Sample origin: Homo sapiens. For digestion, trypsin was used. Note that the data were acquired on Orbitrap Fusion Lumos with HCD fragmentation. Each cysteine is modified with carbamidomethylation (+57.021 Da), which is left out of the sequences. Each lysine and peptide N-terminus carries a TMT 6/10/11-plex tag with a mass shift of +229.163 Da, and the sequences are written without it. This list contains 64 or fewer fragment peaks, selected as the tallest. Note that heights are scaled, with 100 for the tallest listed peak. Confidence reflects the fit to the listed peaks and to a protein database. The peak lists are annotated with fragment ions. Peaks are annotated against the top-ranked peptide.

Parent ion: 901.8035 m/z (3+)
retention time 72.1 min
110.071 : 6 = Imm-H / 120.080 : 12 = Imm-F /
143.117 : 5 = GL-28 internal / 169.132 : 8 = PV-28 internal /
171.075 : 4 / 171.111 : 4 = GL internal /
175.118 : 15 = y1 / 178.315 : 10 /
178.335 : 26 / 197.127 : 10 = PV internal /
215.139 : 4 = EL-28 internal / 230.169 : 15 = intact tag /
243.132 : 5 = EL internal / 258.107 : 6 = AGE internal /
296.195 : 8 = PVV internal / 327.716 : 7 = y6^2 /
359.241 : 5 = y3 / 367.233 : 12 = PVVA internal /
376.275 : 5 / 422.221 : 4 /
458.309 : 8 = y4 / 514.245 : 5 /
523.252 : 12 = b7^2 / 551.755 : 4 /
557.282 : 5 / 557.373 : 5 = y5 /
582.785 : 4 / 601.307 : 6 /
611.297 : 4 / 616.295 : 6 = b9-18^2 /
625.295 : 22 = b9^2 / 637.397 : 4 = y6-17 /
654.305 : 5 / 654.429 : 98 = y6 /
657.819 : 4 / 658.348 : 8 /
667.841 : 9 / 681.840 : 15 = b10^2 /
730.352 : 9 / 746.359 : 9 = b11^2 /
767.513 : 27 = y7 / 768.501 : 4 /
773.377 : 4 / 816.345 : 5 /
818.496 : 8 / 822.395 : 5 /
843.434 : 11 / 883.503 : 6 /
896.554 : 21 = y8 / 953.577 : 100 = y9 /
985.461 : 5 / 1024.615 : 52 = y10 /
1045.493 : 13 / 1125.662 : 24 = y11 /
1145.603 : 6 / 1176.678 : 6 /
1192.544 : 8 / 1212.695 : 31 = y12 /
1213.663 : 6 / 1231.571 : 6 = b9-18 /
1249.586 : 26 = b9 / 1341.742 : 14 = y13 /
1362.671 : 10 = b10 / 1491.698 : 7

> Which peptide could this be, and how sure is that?
* FSHELSDFGLESTAGEIPVVAIR, probability 90%